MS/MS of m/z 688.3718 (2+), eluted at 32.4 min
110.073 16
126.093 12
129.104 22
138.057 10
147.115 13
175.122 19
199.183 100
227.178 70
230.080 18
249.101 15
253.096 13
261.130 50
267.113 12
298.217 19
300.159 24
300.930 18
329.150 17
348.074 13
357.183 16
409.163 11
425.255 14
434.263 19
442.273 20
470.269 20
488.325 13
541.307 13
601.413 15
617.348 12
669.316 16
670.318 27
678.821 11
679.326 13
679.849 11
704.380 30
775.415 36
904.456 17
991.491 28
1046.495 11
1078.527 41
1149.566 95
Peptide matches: {"IIASSEASSNLQR": "high, 99%"}
Modifications: none | Monoisotopic mass: 1374.7103 Da | Mass error: +13.6 ppm | Backbone bonds with an ion: 8 of 12 | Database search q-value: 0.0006 | Observed mass: 1374.729 Da | Specificity: one end was not made by the enzyme | Residues whose order the peaks leave open: S9-Q12
Assigned peaks:
110.073 16 ?
126.093 12 ?
129.104 22 ?
138.057 10 ?
147.115 13 ?
175.122 19 y1
199.183 100 a2
227.178 70 b2
230.080 18 ?
249.101 15 ?
253.096 13 ?
261.130 50 ?
267.113 12 ?
298.217 19 b3
300.159 24 ?
300.930 18 ?
329.150 17 ?
348.074 13 ?
357.183 16 ?
409.163 11 ?
425.255 14 ?
434.263 19 ?
442.273 20 ?
470.269 20 ?
488.325 13 ?
541.307 13 ?
601.413 15 ?
617.348 12 y5
669.316 16 ?
670.318 27 ?
678.821 11 ?
679.326 13 ?
679.849 11 ?
704.380 30 y6
775.415 36 y7
904.456 17 y8
991.491 28 y9
1046.495 11 ?
1078.527 41 y10
1149.566 95 y11

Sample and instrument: Conditions of this sample: material: bacterial cells; medium: meat simulation medium; time: exponential growth phase. Proteolysis was carried out with trypsin. The measurements used Q Exactive HF-X as the mass spectrometer and HCD for fragmentation.